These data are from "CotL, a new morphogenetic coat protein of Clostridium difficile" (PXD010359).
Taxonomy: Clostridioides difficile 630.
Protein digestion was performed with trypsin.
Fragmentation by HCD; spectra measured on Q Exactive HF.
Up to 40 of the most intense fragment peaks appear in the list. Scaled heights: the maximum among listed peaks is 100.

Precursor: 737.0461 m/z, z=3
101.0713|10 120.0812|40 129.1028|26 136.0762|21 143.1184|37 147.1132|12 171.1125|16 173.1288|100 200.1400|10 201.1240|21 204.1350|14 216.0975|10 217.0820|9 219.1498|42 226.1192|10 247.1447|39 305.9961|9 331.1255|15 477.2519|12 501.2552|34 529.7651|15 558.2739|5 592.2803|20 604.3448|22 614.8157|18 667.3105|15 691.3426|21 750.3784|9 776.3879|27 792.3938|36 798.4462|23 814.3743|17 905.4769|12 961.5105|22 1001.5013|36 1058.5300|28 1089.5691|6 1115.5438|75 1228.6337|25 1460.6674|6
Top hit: AVTLRQEYQTNLTVDC[Carbamidomethyl]IGK
Assignment confidence: 99%
Modifications: carbamidomethylation on C16
Calculated mass: 2208.1209 Da
Precursor error: -2.0 ppm
Share of listed intensity explained: 39%
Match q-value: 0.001
Organism: Clostridioides difficile
Assignments: y1 = 147.1132, y2 = 204.1350, y4 = 477.2519, y5 = 592.2803, y6 = 691.3426, y7 = 792.3938, y8 = 905.4769, b2 = 171.1125, b7 = 798.4462, b8 = 961.5105, b9 = 1089.5691, y1-H2O = 129.1028, y9-H2O = 1001.5013, y9-H2O++ = 501.2552, a2 = 143.1184, immonium Q = 101.0713, immonium Y = 136.0762
Another precursor seems to contribute: FVIGGPQGDTGLTGR, 2+, precursor 737.89. Ions: b2 = 247.1447, y6 = 604.3448, y8 = 776.3879, y11 = 1058.5300, y12 = 1115.5438, y13 = 1228.6337